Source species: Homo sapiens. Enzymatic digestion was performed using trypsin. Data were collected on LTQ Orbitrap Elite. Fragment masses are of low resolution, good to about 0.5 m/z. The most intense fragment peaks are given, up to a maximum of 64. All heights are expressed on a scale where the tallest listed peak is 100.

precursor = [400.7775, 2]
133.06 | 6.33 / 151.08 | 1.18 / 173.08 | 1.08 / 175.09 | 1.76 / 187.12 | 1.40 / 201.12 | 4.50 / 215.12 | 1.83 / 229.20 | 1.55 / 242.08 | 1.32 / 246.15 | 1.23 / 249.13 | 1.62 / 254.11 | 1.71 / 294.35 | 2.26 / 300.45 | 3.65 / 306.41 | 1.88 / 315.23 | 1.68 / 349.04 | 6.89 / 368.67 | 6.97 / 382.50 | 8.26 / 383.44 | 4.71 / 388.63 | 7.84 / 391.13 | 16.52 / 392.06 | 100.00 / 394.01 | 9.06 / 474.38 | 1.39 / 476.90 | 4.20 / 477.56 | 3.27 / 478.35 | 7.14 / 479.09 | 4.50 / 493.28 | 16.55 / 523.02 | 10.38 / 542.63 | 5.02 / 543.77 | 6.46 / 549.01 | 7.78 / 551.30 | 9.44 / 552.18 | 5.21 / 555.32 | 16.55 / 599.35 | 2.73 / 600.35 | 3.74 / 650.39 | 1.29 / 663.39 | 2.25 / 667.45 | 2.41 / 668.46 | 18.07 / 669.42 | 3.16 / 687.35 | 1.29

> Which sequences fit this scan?
K[+4.0251]IYAAVK[+4.0251] - almost certain

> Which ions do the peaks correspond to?
668.46 [y6], 555.32 [y5], 391.13 [b3-H2O], 551.30 [b5], 133.06 [y1-H2O], 669.42 [y6+i]

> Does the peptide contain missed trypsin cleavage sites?
None present.

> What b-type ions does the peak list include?
b5.

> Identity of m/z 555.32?
Ion: y5. m/z: 555.32. Corresponds to the last 5 residues (YAAVK), charge 1+.

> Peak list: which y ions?
y5 and y6.